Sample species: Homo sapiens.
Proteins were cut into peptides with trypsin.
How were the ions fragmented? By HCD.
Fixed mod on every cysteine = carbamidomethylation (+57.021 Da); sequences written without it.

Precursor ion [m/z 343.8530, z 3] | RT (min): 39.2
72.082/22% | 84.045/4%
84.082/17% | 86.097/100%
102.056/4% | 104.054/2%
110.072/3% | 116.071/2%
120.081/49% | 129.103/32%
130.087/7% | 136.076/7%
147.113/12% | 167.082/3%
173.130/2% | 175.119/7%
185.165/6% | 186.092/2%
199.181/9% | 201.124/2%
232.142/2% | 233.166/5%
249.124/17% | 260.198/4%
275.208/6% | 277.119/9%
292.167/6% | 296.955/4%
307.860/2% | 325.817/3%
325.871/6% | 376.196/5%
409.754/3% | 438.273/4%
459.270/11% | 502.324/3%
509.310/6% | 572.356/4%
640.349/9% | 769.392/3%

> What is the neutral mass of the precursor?
Neutral mass = 3 × (m/z − 1.00728) = 1028.537 Da.

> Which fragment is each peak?
mz,ion
84.045,imm(E-H2O)
84.082,imm(K-NH3)
86.097,imm(L/I)
102.056,imm(E)
104.054,imm(M)
120.081,imm(F)
129.103,y1-H2O+
130.087,y1-NH3+
136.076,imm(Y)
147.113,y1+
233.166,a2+
249.124,FE-CO internal
275.208,y2+
277.119,FE internal
292.167,YK internal
376.196,y6-H2O++
438.273,y3+
509.310,y4+
640.349,y5+
769.392,y6+

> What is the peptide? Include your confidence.
LFEMAYKK, probability 99%

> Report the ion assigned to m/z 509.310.
The ion observed at m/z 509.310 is y4+. It represents the last 4 residues (AYKK), charge 1+.

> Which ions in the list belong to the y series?
y1, y2, y3, y4, y5 and y6.